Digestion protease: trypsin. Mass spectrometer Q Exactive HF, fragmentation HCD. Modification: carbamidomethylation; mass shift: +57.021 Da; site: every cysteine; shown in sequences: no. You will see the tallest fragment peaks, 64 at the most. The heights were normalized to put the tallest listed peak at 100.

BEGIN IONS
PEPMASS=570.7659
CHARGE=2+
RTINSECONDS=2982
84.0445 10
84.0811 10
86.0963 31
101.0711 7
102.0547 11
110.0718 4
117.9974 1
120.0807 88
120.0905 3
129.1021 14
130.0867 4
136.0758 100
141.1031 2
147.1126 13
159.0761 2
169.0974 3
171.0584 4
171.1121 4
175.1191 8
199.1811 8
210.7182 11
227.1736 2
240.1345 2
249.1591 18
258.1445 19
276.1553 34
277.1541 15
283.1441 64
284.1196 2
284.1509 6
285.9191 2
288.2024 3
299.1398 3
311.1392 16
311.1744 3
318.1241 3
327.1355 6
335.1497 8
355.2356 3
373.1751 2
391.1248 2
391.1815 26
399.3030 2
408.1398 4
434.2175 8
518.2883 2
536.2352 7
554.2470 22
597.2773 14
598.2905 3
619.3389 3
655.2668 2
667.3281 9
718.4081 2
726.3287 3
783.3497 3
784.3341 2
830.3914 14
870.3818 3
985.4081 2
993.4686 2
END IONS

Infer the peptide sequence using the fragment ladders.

Precursor (2+) at m/z 570.7659: neutral mass 1139.517 Da.

We read the y series from the C-terminus, starting from water plus a proton (19.018):
y1 147.1126: +128.0948 = K
y2 276.1553: +129.0427 = E
y3 391.1815: +115.0262 = maybe D
y4 554.2470: +163.0655 = Y
y5 667.3281: +113.0811 = L/I
y6 830.3914: +163.0633 = Y
From: last y ion; to: whole peptide (MH+); difference: 310.13 = maybe F + Y; order not shown

That gives <gap 310.13>YLY<gap 115.0262>EK; these steps do not settle the rest. L = Leu or Ile.

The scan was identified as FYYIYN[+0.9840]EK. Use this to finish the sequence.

310.13: FY, 310.132 by calculation
115.0262: N[+0.9840], 115.027 by calculation
The peptide's calculated mass is 1139.518 Da.

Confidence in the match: secure, 99%
Matched peaks: 147.11 = y1+, 276.16 = y2+, 391.18 = y3+, 554.25 = y4+, 667.33 = y5+, 830.39 = y6+, 311.14 = b2+, 129.10 = y1-H2O+, 130.09 = y1-NH3+, 258.14 = y2-H2O+, 373.18 = y3-H2O+, 536.24 = y4-H2O+, 283.14 = a2+, 249.16 = int YI-CO, 277.15 = int YI, 299.14 = int YY-CO, 327.14 = int YY, 408.14 = int YN[+0.9840]E, 84.04 = E-H2O immonium, 84.08 = K-NH3 immonium, 86.10 = L/I immonium, 102.05 = E immonium, 120.08 = F immonium, 136.08 = Y immonium